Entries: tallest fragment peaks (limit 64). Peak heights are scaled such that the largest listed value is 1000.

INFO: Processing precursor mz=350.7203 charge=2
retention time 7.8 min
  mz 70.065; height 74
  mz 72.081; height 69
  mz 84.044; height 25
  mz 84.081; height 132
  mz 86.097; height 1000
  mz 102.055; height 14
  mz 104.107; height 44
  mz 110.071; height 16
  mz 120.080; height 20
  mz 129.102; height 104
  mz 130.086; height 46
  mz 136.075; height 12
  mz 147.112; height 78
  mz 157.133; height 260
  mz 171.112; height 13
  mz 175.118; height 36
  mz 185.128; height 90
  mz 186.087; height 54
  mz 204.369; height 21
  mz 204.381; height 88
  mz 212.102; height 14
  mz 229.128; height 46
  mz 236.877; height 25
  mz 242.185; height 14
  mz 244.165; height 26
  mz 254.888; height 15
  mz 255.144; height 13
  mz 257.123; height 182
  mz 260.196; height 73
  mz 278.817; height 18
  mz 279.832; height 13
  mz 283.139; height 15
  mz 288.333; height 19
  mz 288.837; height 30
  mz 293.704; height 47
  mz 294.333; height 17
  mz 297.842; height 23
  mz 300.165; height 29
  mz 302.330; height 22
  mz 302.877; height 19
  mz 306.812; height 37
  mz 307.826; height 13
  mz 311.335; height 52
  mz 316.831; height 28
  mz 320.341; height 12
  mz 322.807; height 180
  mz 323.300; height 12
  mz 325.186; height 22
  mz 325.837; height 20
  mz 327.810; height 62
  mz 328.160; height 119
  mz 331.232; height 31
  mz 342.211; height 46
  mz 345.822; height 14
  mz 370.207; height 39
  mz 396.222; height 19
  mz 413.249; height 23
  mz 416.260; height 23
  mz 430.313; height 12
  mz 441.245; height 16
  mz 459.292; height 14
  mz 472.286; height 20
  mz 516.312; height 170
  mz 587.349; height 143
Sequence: LAGGAAIK (0.99)
Mods: none
Molecular formula: C31H57N9O9
Theoretical neutral mass: 699.4279 Da
Error: -2.7 ppm
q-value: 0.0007
Protein's organism: Mus musculus
Residues the ladder does not order: G4-A5
Peak assignments:
ion	m/z
y1 +K	147.112
y2 +I	260.196
y3 +A	331.232
y5 +GA	459.292
y6 +G	516.312
y7 +A	587.349
b2 +LA	185.128
b5 +GGA	370.207
b6 +A	441.245
y1-H2O	129.102
y1-NH3	130.086
y2-H2O	242.185
a2	157.133
a5	342.211
a6	413.249
int(AGG)	186.087
int(AGGA)	257.123
imm K-NH3	84.081
imm L/I	86.097

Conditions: Sampled organism(s): Mus musculus. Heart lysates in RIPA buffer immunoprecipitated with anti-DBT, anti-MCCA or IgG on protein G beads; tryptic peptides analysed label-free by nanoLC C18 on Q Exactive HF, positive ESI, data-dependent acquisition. Protease used: trypsin. Fragment ions were generated by HCD.